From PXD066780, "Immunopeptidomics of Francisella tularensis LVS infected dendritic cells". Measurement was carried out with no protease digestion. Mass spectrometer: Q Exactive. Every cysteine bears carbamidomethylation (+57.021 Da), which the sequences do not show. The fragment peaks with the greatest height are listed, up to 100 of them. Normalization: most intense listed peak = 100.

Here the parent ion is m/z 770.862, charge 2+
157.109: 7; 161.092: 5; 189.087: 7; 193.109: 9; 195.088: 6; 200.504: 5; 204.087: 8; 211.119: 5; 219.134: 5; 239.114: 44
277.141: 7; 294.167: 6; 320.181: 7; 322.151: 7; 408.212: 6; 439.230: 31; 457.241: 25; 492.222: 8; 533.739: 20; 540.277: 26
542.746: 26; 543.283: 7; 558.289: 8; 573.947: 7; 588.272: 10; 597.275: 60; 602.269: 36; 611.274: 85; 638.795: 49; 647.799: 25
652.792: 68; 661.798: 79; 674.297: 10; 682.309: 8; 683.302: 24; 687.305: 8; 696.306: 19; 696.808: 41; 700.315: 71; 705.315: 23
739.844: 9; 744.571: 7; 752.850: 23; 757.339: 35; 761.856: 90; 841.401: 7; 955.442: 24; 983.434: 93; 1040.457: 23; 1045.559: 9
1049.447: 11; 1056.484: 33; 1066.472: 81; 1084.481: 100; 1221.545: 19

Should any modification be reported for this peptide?
None.

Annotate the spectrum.
219.13 is y2, 320.18 is y3, 457.24 is y4, 558.29 is y5, 841.40 is y8, 294.17 is b2, 408.21 is b3, 700.32 is b5, 757.34 is b6, 983.43 is b8, 492.22 is b8(2+), 1084.48 is b9, 542.75 is b9(2+), 1221.55 is b10, 611.27 is b10(2+), 661.80 is b11(2+), 705.32 is b12(2+), 439.23 is y4-18, 540.28 is y5-18, 277.14 is b2-17, 682.31 is b5-18, 1066.47 is b9-18, 533.74 is b9-18(2+), 602.27 is b10-18(2+), 652.79 is b11-18(2+), 696.31 is b12-18(2+), 955.44 is a8, 1056.48 is a9, 761.86 is prec-18(2+), 161.09 is internal-TS-28, 189.09 is internal-TS, 211.12 is internal-TH-28, 239.11 is internal-TH

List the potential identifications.
RHNYEGPETHTSL
Probability correct: 0.99